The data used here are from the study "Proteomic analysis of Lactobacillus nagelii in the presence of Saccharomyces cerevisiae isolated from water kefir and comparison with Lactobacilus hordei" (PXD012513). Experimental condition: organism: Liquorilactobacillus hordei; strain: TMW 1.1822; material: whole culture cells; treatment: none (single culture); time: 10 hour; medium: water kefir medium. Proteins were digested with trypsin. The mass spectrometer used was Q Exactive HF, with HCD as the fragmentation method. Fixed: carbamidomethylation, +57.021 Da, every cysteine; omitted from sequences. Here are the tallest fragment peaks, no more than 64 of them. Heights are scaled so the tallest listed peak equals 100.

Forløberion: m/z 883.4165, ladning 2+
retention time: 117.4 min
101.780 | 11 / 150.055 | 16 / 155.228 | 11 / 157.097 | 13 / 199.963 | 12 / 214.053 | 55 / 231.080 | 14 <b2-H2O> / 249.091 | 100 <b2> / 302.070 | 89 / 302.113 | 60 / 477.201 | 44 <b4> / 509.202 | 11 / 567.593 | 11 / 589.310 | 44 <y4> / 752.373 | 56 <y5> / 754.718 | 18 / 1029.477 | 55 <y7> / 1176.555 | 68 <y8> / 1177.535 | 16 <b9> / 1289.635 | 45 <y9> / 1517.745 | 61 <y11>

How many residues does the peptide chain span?
The peptide is 13 residues long.

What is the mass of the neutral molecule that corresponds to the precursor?
That works out to 1764.818 Da: (m/z − 1.00728) × 2.

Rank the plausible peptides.
TM[Oxidation]LDLFNYYWERV
Confidence: almost certain
Other contenders: none found

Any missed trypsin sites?
1 altogether: after R12.

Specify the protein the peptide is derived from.
DUF4649 domain-containing protein (BSQ49_06920, A0A3Q8CM25, Liquorilactobacillus hordei), residues 57 to 69.

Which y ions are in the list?
y4, y5, y7, y8, y9 and y11.